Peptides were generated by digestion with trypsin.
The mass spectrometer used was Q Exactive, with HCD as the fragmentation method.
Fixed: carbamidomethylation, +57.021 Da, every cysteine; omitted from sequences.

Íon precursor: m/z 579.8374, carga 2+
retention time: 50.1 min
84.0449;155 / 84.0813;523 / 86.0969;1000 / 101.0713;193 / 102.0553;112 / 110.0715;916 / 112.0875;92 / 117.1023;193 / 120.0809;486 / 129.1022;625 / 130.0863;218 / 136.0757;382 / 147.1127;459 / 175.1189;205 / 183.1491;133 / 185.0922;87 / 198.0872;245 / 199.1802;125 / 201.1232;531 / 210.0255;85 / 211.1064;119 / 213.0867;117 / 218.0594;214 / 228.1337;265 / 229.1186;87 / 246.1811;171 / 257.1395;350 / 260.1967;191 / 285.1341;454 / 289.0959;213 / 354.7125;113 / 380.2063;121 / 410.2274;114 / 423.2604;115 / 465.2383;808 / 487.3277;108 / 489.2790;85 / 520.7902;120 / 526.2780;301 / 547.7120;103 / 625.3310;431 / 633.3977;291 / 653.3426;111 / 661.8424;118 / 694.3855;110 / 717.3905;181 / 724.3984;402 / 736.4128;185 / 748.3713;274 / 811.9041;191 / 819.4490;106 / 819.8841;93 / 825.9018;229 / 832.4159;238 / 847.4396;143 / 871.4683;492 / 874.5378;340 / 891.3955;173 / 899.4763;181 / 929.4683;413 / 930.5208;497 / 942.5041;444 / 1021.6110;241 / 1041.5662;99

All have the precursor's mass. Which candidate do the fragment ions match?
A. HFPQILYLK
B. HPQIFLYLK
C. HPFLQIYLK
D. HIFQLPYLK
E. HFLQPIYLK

Answer E: HFLQPIYLK.

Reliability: near certain
Assignments:
- imm(L/I), 86.10
- imm(H), 110.07
- y1-H2O+, 129.10
- imm(K-NH3), 84.08
- imm(F), 120.08
- y1+, 147.11
- b2+, 285.13
- imm(Y), 136.08
- a2+, 257.14
- y7+, 874.54
- b4+, 526.28
- y5+, 633.40
- y8+, 1021.61
- y1-NH3+, 130.09
- imm(Q), 101.07
- y2+, 260.20
- b6+, 736.41
- b7+, 899.48
- imm(Q-NH3), 84.04
- b3-H2O+, 380.21
- y3+, 423.26